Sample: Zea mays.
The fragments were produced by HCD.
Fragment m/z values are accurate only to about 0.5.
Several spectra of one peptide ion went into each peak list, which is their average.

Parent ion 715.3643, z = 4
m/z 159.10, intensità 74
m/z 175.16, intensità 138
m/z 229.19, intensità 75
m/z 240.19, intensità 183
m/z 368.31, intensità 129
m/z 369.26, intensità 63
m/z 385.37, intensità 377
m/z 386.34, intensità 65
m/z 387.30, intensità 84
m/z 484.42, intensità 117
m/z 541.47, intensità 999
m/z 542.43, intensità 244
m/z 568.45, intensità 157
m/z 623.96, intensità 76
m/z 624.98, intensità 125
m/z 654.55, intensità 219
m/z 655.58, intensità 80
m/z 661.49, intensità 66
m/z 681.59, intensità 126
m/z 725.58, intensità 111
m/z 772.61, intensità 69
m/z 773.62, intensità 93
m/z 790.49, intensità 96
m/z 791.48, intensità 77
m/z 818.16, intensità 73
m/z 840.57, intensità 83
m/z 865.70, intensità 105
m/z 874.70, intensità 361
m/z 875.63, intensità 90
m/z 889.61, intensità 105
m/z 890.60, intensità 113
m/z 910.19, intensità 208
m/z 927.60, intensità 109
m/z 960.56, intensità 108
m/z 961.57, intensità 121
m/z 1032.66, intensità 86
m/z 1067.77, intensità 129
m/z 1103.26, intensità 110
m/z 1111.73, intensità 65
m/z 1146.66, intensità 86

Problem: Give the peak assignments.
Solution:
y1	175.16
y3	385.37
y4	484.42
y5	541.47
y6	654.55
y7	725.58
y8	840.57
y9	927.60
y11	1111.73
y19^3+	681.59
b2	159.10
b4	387.30
b15^2+	818.16
b16^2+	874.70
b17^2+	910.19
b20^2+	1067.77
b21^2+	1103.26
b22^3+	773.62
y3-NH3	368.31
b3-H2O	240.19
b16-H2O^2+	865.70
y3 M+1	386.34
y5 M+1	542.43
y6 M+1	655.58

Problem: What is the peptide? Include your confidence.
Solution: ASVEPM(ox)GEESDHVHIIALSDALGVPIR [99%]

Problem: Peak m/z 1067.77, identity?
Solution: Ion: b20^2+. m/z: 1067.77. Corresponds to the first 20 residues (ASVEPMGEESDHVHIIALSD), charge 2+.

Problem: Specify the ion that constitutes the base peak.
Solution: The peak at m/z 541.47 is y5: the last 5 residues (GVPIR), charge 1+.